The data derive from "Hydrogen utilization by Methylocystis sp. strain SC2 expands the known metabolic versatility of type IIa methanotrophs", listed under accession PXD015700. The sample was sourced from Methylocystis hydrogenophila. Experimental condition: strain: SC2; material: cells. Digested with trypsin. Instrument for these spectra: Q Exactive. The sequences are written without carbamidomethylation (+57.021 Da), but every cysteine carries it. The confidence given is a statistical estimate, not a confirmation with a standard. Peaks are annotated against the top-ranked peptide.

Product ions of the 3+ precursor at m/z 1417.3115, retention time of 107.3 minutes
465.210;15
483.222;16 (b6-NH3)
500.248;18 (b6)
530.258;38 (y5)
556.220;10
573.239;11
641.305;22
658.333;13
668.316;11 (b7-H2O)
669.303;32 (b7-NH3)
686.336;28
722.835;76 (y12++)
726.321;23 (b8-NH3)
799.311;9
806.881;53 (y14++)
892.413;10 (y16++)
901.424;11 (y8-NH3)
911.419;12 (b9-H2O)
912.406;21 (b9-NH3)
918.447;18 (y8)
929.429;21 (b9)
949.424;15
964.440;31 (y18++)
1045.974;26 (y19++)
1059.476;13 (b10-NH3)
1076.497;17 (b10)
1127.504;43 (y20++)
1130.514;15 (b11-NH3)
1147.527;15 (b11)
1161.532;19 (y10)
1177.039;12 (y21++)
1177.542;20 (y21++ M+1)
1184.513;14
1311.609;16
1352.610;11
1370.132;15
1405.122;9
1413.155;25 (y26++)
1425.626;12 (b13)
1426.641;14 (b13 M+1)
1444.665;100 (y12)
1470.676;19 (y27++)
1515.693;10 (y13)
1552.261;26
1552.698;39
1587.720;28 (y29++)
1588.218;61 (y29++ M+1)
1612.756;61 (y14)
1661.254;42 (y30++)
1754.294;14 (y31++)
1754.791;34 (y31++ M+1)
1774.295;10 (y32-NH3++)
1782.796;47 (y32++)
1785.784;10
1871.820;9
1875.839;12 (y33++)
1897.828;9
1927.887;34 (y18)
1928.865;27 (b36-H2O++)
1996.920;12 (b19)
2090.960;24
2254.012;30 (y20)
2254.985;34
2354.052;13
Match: IGGGTNWGWFAYDSGTNLVYYGSGNPAPWNETMRPGDNK
Estimated confidence: 99%
Molecular formula: C191H265N51O59S
Mass error: +2.4 ppm
Bond coverage: 19 of 38
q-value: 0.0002
Neutral mass: 4248.913 Da